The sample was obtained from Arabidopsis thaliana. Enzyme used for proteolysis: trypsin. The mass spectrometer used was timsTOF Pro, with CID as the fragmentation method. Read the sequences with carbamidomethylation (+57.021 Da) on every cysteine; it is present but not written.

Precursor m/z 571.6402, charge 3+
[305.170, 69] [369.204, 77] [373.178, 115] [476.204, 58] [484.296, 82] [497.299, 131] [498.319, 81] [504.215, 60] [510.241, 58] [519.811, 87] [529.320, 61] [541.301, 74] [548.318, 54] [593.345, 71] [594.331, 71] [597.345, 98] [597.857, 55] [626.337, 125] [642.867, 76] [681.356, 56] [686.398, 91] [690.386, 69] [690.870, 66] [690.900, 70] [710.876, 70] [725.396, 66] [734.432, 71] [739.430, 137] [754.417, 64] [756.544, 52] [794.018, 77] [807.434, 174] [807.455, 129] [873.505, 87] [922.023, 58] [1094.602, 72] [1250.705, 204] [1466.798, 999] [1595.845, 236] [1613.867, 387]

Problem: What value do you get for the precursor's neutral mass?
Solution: First m/z − 1.00728, then × 3: 1711.899 Da.

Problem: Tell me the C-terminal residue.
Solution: R, arginine.

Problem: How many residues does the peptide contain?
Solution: Length: 15 residues.

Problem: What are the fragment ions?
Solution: 369.20 [y3], 497.30 [y4], 626.34 [y5], 739.43 [y6], 1094.60 [y9], 597.35 [y10++], 1250.71 [y11], 690.39 [y12++], 1466.80 [y13], 1613.87 [y14], 807.43 [y14++], 681.36 [y12-H2O++], 725.40 [y13-NH3++], 1595.85 [y14-H2O], 373.18 [internal-SEGV]

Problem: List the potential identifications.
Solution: VFSEGVQNLIEKGHR
Confidence: 0.99

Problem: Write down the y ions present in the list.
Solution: y3, y4, y5, y6, y9, y10, y11, y12, y13 and y14.

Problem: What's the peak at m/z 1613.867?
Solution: The identity of the m/z 1613.867 peak is y14: the last 14 residues (FSEGVQNLIEKGHR), charge 1+.

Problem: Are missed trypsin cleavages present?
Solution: 1 missed, following K12.